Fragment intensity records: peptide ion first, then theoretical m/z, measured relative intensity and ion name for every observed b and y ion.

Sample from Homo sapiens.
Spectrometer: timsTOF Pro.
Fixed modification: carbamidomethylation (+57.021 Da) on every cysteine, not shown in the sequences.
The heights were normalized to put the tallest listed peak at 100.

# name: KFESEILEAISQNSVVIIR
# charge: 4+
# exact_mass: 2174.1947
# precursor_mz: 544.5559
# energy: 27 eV
peak_mz, intensity, label
401.287, 69, y3
500.355, 36, y4
599.424, 66, y5
621.288, 54, b5
686.456, 39, y6
734.372, 9, b6
800.499, 60, y7
847.456, 100, b7
928.557, 20, y8
1015.589, 54, y9
1047.536, 33, b9

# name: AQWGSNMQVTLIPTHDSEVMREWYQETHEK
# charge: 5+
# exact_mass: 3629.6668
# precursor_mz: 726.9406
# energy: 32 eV
peak_mz, intensity, label
276.155, 100, y2
386.182, 76, b3
413.214, 67, y3
443.204, 38, b4
514.262, 74, y4
530.236, 46, b5
643.305, 92, y5
644.279, 75, b6
771.363, 69, y6
775.319, 92, b7
832.914, 64, b15++
882.904, 90, y13++
890.428, 100, b16++
903.378, 57, b8
926.420, 52, y14++
983.934, 49, y15++
1102.987, 44, y17++
1103.494, 60, b10
1113.520, 46, b20++
1151.513, 78, y18++

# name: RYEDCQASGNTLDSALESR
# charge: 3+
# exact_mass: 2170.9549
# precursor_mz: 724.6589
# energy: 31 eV
peak_mz, intensity, label
262.151, 61, y2
362.640, 38, b5++
391.194, 22, y3
426.669, 38, b6++
449.214, 30, b3
462.187, 25, b7++
496.256, 34, y9++
504.278, 21, y4
505.703, 30, b8++
553.278, 31, y10++
564.241, 18, b4
575.315, 21, y5
581.789, 43, y11++
591.236, 34, b10++
641.759, 79, b11++
660.823, 34, y13++
662.347, 64, y6
698.302, 38, b12++
724.272, 23, b5
755.815, 24, b13++
777.374, 100, y7
852.331, 35, b6
890.458, 13, y8
923.368, 72, b7
991.505, 27, y9
999.429, 34, b18++
1010.400, 17, b8
1067.421, 13, b9
1105.548, 24, y10
1162.570, 34, y11
1181.464, 10, b10
1249.602, 12, y12
1282.512, 8, b11

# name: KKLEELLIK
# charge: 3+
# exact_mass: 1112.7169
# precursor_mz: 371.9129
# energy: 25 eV
peak_mz, intensity, label
373.281, 100, y3
486.365, 32, y4
499.324, 36, b4
628.366, 37, b5
741.451, 49, b6
744.450, 6, y6
854.535, 37, b7
857.534, 43, y7

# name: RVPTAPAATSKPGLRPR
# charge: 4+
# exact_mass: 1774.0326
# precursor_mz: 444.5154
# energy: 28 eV
peak_mz, intensity, label
256.177, 37, b2
272.172, 25, y2
348.219, 59, y6++
412.267, 44, y7++
454.277, 17, b4
455.783, 41, y8++
506.307, 48, y9++
525.314, 89, b5
541.825, 100, y10++
577.344, 81, y11++
598.378, 9, y5
625.870, 41, y12++
661.389, 19, y13++
695.431, 38, y6
823.526, 25, y7

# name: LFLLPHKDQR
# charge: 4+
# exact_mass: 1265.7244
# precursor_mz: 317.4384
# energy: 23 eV
peak_mz, intensity, label
303.178, 95, y2
342.183, 88, y5++
418.204, 100, y3
546.299, 45, y4
683.358, 77, y5
780.411, 22, y6